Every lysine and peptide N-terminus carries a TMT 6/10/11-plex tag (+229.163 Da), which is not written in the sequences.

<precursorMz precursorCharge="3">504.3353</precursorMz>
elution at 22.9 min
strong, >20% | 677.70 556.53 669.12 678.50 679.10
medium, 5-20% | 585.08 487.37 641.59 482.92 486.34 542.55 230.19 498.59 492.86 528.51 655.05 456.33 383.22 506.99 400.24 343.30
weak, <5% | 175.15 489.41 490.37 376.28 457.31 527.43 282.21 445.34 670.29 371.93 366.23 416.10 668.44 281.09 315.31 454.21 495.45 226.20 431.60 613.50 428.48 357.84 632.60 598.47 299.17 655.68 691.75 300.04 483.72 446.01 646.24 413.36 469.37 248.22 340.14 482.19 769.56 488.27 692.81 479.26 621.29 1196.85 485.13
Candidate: LLAAGKVPQR
Confidence: confident
PTMs: only the fixed ones
Molecular formula: C63[13C]8H125N17[15N]2O16
Calculated mass: 1509.9761 Da
Mass error: +5.3 ppm
Bonds covered: 7 of 9
From protein: Plectin (PLEC, Q15149)
Location: 562-571
Protein's organism: Homo sapiens
Precursor neutral mass: 1509.984 Da
Residues whose order the peaks leave open: G5-K6, P8-Q9
Explained peaks: 175.15 y1, 315.31 a1, 343.30 b1, 383.22 y3-NH3, 400.24 y3, 456.33 b2, 492.86 y7^2, 506.99 b6^2, 527.43 b3, 528.51 y8^2, 556.53 b7^2, 585.08 y9^2, 598.47 b4, 669.12 b9^2

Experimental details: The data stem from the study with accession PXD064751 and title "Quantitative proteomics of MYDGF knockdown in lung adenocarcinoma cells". Sample origin: Homo sapiens. Digestion: trypsin. Note that the data were acquired on Orbitrap Fusion Lumos with CID fragmentation. Fragment m/z values are accurate only to about 0.5.